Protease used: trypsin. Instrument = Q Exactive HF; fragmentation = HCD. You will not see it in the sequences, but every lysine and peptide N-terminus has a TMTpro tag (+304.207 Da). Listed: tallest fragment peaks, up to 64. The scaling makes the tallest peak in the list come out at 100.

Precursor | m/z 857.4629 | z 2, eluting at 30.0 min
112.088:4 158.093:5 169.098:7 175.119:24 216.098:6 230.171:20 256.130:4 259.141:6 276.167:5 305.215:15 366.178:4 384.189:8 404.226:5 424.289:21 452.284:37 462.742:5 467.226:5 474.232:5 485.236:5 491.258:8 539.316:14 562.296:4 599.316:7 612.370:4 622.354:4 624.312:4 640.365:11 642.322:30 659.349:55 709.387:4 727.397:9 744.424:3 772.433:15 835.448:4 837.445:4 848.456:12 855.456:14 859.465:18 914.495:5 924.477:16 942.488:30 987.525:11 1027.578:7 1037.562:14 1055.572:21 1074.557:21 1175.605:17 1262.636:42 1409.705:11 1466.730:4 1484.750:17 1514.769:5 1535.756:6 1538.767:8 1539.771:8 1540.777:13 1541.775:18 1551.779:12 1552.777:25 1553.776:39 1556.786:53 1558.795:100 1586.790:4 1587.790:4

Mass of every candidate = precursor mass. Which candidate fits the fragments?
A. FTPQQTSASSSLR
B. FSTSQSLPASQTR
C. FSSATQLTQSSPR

B, FSTSQSLPASQTR.

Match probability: 99%
Annotation: [(112.088, "imm. R-NH3"), (158.093, "y(1)-NH3"), (169.098, "int. PA"), (175.119, "y(1)"), (216.098, "int. SQ"), (256.130, "int. PAS"), (259.141, "y(2)-NH3"), (276.167, "y(2)"), (305.215, "cleaved tag"), (384.189, "int. PASQ"), (404.226, "y(3)"), (424.289, "a(1)"), (452.284, "b(1)"), (474.232, "y(4)-NH3"), (485.236, "int. PASQT"), (491.258, "y(4)"), (539.316, "b(2)"), (562.296, "y(5)"), (612.370, "a(3)"), (622.354, "b(3)-H2O"), (640.365, "b(3)"), (642.322, "y(6)-NH3"), (659.349, "y(6)"), (709.387, "b(4)-H2O"), (727.397, "b(4)"), (772.433, "y(7)"), (837.445, "b(5)-H2O"), (848.456, "precursor-H2O^2"), (855.456, "b(5)"), (859.465, "y(8)"), (914.495, "a(6)"), (924.477, "b(6)-H2O"), (942.488, "b(6)"), (987.525, "y(9)"), (1027.578, "a(7)"), (1037.562, "b(7)-H2O"), (1055.572, "b(7)"), (1074.557, "y(10)"), (1175.605, "y(11)"), (1262.636, "y(12)")]